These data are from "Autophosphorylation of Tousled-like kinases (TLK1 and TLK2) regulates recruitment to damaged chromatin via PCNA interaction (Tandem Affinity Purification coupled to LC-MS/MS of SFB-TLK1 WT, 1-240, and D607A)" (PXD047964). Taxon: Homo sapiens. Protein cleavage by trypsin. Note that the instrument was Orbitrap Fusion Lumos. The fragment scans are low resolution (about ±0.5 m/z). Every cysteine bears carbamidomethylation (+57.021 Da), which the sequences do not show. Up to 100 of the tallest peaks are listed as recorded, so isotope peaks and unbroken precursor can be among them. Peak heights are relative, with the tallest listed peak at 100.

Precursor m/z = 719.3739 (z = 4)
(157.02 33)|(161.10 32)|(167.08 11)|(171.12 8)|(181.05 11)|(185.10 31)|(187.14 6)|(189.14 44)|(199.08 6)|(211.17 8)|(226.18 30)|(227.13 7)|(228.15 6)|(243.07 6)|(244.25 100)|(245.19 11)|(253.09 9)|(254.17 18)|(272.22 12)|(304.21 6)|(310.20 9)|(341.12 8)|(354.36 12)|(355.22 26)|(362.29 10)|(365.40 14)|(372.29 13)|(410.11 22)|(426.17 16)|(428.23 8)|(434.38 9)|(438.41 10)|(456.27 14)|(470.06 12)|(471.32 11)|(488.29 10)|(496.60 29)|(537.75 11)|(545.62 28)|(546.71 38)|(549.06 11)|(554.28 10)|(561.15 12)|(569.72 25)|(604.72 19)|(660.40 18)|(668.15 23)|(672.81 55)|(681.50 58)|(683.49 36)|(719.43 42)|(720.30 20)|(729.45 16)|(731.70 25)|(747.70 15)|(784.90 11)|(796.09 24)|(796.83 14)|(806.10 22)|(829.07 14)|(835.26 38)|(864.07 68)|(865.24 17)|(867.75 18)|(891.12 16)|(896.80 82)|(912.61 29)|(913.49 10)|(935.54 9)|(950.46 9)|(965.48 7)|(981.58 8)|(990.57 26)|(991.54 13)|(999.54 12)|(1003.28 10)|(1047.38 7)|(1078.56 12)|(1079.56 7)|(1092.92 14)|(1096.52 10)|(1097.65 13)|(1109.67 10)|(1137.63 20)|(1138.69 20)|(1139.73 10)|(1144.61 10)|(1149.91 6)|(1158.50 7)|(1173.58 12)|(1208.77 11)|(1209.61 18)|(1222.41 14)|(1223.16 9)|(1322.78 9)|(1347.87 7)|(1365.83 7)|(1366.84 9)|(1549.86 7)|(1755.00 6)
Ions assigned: y2 +PK (244.25) | y3 +Q (372.29) | y4 +V (471.32) | y6 +PI (681.50) | y6++ (341.12) | y9 +GDH (990.57) | y10 +F (1137.63) | y11 +A (1208.77) | y14++ +TAL (747.70) | y15++ +P (796.09) | y23+++ (806.10) | y25+++ +SS (864.07) | b2 +ST (189.14) | b22++ (1097.65) | y2-H2O (226.18) | y3-H2O (354.36) | b2-H2O (171.12) | a2 (161.10) | b4-H2O or y3-NH3 (355.22) | b25+++ or y24+++ (835.26) | y9 isotope (991.54)
First choice: STPSSSVRPNSPSPTALAFGDHPIVQPK - 0.90
Formula: C126H200N36O41
Theoretical neutral mass: 2873.4672 Da
Error: -0.2 ppm
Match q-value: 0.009
Measured neutral mass: 2873.466 Da